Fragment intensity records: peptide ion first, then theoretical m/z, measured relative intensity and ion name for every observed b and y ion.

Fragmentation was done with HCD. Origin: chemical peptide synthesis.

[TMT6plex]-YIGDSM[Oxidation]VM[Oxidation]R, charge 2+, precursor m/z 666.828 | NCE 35
• 175.119(559) y1
• 322.154(20) y2
• 393.234(709) b1
• 421.223(30) y3
• 506.318(310) b2
• 563.339(100) b3
• 655.290(80) y5
• 678.366(999) b4
• 765.398(250) b5
• 827.339(20) y7
• 912.433(110) b6
• 1011.502(40) b7

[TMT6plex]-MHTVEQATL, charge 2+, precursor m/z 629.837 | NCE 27
• 132.102(10) y1
• 233.150(160) y2
• 304.187(30) y3
• 349.696(50) b4^2
• 414.218(140) b5^2
• 432.245(30) y4
• 478.247(859) b6^2
• 498.270(50) b2
• 513.766(999) b7^2
• 561.288(20) y5
• 564.289(360) b8^2
• 599.317(50) b3
• 698.386(140) b4
• 827.428(140) b5
• 955.487(70) b6
• 1026.524(80) b7

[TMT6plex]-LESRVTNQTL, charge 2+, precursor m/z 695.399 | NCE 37
• 132.102(220) y1
• 233.150(420) y2
• 343.254(639) b1
• 361.208(80) y3
• 407.753(80) b5^2
• 458.277(160) b6^2
• 472.297(799) b2
• 515.298(460) b7^2
• 559.329(180) b3
• 579.327(999) b8^2
• 629.851(899) b9^2
• 675.367(20) y6
• 715.430(80) b4
• 831.468(80) y7
• 915.546(80) b6
• 918.500(739) y8
• 1029.589(180) b7
• 1047.543(420) y9
• 1157.648(60) b8

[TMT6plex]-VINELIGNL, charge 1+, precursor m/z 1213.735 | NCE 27
• 329.239(150) b1
• 416.250(10) y4
• 442.323(200) b2
• 556.366(120) b3
• 658.377(10) y6
• 685.408(400) b4
• 772.420(10) y7
• 798.492(749) b5
• 885.504(30) y8
• 911.576(999) b6
• 968.598(250) b7
• 1082.641(260) b8

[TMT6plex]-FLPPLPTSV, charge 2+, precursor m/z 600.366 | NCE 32
• 118.086(20) y1
• 205.118(180) y2
• 306.166(60) y3
• 377.239(180) b1
• 403.219(539) y4
• 490.323(989) b2
• 587.375(120) b3
• 684.428(20) b4
• 710.408(30) y7
• 797.512(999) b5
• 995.613(30) b7

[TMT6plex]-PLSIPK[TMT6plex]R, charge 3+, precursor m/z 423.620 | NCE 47
• 175.119(999) y1
• 315.218(90) y3^2
• 327.223(60) b1
• 415.276(60) y5^2
• 440.307(679) b2
• 527.339(649) b3
• 629.430(100) y3
• 640.423(80) b4
• 829.546(60) y5
• 942.630(60) y6